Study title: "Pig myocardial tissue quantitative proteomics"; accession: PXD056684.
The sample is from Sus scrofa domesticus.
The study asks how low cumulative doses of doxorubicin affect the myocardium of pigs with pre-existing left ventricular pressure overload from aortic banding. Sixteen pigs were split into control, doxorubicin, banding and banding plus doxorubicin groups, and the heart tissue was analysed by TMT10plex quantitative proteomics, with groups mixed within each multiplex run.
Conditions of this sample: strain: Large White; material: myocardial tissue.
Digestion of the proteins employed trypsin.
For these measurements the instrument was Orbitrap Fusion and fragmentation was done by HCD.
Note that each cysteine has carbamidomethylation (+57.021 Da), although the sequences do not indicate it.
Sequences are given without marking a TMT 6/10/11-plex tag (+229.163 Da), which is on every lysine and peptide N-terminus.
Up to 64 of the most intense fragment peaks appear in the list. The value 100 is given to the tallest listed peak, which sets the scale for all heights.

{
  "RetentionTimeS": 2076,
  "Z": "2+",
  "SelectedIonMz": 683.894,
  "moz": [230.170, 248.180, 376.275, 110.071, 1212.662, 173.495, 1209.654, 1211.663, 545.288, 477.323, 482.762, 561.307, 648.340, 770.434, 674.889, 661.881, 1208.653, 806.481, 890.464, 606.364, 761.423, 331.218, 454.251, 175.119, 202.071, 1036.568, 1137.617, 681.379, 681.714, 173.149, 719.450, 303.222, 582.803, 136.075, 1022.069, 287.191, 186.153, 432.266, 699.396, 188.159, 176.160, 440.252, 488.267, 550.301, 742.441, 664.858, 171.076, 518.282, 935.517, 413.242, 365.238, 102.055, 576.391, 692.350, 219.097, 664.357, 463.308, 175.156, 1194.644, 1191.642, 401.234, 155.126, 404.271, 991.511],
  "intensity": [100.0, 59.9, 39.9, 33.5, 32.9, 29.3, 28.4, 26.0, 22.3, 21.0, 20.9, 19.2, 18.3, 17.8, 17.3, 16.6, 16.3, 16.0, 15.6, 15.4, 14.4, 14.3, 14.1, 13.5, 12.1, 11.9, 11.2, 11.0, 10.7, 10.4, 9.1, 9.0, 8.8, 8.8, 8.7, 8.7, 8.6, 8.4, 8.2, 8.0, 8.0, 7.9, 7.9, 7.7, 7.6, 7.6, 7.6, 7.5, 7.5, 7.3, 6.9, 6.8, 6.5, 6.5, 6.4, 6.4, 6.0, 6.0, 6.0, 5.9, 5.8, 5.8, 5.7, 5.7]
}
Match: TTESIETK, 99%
PTMs: only the fixed ones
Calculated mass: 1365.7757 Da
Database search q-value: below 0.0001
Precursor neutral mass: 1365.773 Da
Order not fixed by the main ion series: none
Ions assigned: {"102.06": "immonium E", "230.17": "intact tag", "303.22": "a(1)", "331.22": "b(1)", "376.28": "y(1)", "404.27": "a(2)", "432.27": "b(2)", "477.32": "y(2)", "561.31": "b(3)", "606.36": "y(3)", "648.34": "b(4)", "674.89": "p-H2O++", "719.45": "y(4)", "761.42": "b(5)", "806.48": "y(5)", "890.46": "b(6)", "935.52": "y(6)", "991.51": "b(7)", "1036.57": "y(7)"}